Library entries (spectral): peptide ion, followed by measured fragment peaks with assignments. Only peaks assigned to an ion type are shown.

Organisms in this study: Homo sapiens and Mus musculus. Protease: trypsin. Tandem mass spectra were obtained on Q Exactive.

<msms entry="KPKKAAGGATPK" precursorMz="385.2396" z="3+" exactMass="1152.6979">
<x>84.0813 101.1075 129.1023 130.0862 147.1128 226.1548 244.1658 354.2526 379.5631 400.7358 425.2866 446.7688 447.2634 455.7784 464.7808 473.2709 496.3257 504.3069 513.3101 530.2913 601.3299 672.3623 782.4501 800.4637</x>
<h>999 27 575 59 82 141 127 19 68 21 14 25 17 22 38 14 20 24 135 60 23 41 37 68</h>
<ion>"immonium K-17" "a1" "y1-18" "y1-17" "y1" "b2" "y2" "b3" "precursor-17^3" "y9^2" "internal-PKKA" "b10-18^2" "b10-17^2" "b10^2" "y10^2" "y5" "internal-PKKAA" "b11^2" "y11^2" "y6" "y7" "y8" "y9-18" "y9"</ion>
</msms>
Chance of being right: 0.99

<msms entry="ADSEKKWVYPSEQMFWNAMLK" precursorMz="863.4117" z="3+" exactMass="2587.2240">
<x>187.0710 260.1963 391.2363 442.1932 576.3145 741.3552 762.3990 822.8798 909.4640 913.9205 944.4969 1029.4891 1040.5028 1107.5465 1151.5474 1168.5675 1297.5994 1298.5962 1384.6515 1385.6526 1481.6788</x>
<h>405 315 312 322 405 393 710 265 999 230 518 295 704 699 388 398 248 251 244 332 703</h>
<ion>"b2" "y2" "y3" "internal-PSEQ" "y5" "y12^2" "y6" "y13^2" "y7" "b15^2" "b8" "y16^2" "y8" "b9" "y9-17" "y9" "y10" "y10 13C" "y11" "y11 13C" "y12"</ion>
</msms>
Chance of being right: 0.99

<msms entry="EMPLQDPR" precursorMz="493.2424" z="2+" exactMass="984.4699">
<x>70.0656 84.0445 86.0967 101.0711 102.0551 104.0530 175.1185 183.1487 211.1436 233.0948 243.0790 244.0915 254.1605 255.1447 261.0897 272.1710 339.2012 340.1302 357.1763 363.1989 454.2285 515.2568 628.3407 725.3927</x>
<h>375 18 182 23 32 28 90 136 95 221 14 26 15 29 32 999 41 24 21 61 254 65 54 209</h>
<ion>"immonium P" "immonium E-18" "immonium L/I" "immonium Q" "a1" "immonium M" "y1" "internal-PL-28" "internal-PL" "a2" "b2-18" "internal-QD" "y2-18" "y2-17" "b2" "y2" "internal-PLQ" "b3-18" "internal-LQD" "y6^2" "internal-PLQD" "y4" "y5" "y6"</ion>
</msms>
Chance of being right: 0.99